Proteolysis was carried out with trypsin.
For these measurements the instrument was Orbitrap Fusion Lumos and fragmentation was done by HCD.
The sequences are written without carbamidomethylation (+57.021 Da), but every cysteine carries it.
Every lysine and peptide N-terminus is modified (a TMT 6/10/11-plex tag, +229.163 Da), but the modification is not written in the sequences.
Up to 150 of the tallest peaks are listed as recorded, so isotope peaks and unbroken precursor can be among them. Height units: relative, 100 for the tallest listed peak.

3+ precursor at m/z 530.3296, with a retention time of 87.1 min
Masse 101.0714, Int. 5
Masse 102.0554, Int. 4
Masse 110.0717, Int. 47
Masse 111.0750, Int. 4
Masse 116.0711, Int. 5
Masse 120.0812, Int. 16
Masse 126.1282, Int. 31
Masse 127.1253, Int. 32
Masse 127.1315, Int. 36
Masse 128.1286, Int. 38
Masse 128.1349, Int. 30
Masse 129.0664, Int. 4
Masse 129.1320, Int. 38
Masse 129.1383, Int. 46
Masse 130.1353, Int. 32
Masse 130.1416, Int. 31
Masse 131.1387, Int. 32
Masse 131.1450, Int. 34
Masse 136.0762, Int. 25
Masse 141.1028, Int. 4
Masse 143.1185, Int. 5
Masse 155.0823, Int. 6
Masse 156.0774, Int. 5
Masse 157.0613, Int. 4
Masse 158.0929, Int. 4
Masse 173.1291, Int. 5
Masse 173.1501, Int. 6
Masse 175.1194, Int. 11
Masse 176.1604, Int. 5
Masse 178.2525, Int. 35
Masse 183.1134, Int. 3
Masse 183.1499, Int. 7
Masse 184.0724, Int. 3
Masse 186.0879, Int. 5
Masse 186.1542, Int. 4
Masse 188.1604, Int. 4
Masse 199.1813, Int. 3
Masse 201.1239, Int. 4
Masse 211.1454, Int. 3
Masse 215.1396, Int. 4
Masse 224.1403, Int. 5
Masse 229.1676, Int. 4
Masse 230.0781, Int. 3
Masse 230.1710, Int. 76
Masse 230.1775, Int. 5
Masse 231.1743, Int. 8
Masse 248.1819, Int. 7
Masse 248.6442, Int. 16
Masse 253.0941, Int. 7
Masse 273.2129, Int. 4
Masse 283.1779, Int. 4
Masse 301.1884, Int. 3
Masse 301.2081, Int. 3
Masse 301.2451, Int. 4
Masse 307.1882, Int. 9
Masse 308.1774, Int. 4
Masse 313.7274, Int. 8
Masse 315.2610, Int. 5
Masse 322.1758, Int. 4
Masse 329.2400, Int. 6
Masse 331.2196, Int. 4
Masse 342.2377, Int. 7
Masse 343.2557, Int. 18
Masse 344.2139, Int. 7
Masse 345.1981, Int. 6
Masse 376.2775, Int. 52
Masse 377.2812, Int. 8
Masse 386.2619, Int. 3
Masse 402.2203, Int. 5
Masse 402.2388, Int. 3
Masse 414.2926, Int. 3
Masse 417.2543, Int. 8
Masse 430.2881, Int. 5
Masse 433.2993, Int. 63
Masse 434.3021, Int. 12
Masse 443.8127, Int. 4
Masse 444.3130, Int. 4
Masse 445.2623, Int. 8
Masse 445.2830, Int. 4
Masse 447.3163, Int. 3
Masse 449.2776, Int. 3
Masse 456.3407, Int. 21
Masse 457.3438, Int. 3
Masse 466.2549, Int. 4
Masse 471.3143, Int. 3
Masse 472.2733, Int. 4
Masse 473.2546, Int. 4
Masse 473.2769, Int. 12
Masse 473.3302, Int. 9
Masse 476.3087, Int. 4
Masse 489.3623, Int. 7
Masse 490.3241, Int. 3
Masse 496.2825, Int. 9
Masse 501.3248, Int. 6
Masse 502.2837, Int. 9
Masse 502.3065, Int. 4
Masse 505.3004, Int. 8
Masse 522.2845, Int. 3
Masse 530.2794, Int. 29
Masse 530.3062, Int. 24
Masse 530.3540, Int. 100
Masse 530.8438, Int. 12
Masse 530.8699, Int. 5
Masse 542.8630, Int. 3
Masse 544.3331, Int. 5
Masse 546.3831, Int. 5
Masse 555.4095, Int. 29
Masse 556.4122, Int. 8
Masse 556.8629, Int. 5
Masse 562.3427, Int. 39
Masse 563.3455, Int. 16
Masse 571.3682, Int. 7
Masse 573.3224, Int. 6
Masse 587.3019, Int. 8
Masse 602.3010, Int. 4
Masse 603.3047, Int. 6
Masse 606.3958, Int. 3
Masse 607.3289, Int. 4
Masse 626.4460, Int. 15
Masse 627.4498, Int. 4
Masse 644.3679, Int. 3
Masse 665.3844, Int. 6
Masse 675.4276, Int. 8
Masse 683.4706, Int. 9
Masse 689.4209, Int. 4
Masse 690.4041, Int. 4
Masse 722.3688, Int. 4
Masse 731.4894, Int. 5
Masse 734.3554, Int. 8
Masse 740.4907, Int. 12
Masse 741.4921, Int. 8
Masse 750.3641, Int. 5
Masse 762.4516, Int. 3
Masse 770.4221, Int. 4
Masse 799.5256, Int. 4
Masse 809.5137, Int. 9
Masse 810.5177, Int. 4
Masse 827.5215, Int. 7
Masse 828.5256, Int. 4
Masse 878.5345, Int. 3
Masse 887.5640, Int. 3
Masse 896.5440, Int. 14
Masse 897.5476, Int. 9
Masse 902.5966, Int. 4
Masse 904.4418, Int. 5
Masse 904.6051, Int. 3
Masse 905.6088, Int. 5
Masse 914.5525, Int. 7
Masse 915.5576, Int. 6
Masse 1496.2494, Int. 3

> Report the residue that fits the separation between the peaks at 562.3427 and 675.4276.
Gap 113.0849: leucine or isoleucine (L/I), residue mass 113.0841.

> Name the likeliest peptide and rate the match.
* IIVAGGSSLEGK [high, 99%]

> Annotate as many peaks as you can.
376.2775 → y1
433.2993 → y2
562.3427 → y3
675.4276 → y4
343.2557 → b1
456.3407 → b2
555.4095 → b3
626.4460 → b4
683.4706 → b5
740.4907 → b6
827.5215 → b7
914.5525 → b8
544.3331 → y3-H2O
809.5137 → b7-H2O
896.5440 → b8-H2O
315.2610 → a1
799.5256 → a7
186.0879 → AGG internal
102.0554 → imm. E
230.1710 → tag ion
126.1282 → tag reporter
127.1253 → tag reporter
127.1315 → tag reporter
128.1286 → tag reporter
128.1349 → tag reporter
129.1320 → tag reporter
129.1383 → tag reporter
130.1353 → tag reporter
130.1416 → tag reporter
131.1387 → tag reporter
131.1450 → tag reporter
231.1743 → tag ion 13C
377.2812 → y1 13C
434.3021 → y2 13C
457.3438 → b2 13C
556.4122 → b3 13C
563.3455 → y3 13C
627.4498 → b4 13C
741.4921 → b6 13C
810.5177 → b7-H2O 13C
828.5256 → b7 13C
897.5476 → b8-H2O 13C
915.5576 → b8 13C

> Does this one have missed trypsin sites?
No missed cleavages.